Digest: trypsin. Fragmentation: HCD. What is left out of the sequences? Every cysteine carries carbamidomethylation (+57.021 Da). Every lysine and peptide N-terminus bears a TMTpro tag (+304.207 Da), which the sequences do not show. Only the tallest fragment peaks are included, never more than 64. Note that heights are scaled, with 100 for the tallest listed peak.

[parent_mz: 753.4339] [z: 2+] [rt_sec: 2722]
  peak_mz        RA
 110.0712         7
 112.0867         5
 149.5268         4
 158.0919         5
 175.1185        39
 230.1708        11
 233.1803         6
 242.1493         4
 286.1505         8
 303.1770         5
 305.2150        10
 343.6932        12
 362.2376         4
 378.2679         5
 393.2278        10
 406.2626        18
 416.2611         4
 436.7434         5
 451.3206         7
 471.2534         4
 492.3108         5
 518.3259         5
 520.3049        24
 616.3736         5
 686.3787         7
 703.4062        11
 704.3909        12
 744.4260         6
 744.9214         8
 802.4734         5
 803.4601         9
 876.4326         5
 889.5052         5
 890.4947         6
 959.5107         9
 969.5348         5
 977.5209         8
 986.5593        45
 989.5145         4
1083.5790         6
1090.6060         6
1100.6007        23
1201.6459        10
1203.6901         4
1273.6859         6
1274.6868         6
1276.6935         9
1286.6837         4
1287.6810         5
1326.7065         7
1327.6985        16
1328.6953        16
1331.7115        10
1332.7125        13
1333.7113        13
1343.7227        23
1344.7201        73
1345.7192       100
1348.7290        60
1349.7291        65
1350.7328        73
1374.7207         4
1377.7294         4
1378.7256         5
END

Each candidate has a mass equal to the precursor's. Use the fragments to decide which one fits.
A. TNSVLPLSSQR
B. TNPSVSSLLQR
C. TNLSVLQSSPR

Option: B; peptide: TNPSVSSLLQR. Matched b and y ions by option: 7 for A, 17 for B and 5 for C.

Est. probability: 0.99
Labelled peaks: y9 (986.5593) | y1 (175.1185) | b2 (520.3049) | y10 (1100.6007) | b1 (406.2626) | y6-NH3 2+ (343.6932) | b4 (704.3909) | y6 (703.4062) | y7-NH3 2+ (393.2278) | intact tag (305.2150) | b7-H2O (959.5107) | b5 (803.4601) | prec-NH3 2+ (744.9214) | y2-NH3 (286.1505) | b7 (977.5209) | b4-H2O (686.3787) | b8 (1090.6060) | y10-NH3 (1083.5790) | prec-H2O 2+ (744.4260) | b6 (890.4947) | y8-NH3 2+ (436.7434) | immonium R-NH3 (112.0867) | a1 (378.2679) | y9-NH3 (969.5348) | y7 (802.4734) | a2 (492.3108) | y8 (889.5052) | y5 (616.3736) | y1-NH3 (158.0919) | y2 (303.1770) | y3 (416.2611) | b9 (1203.6901)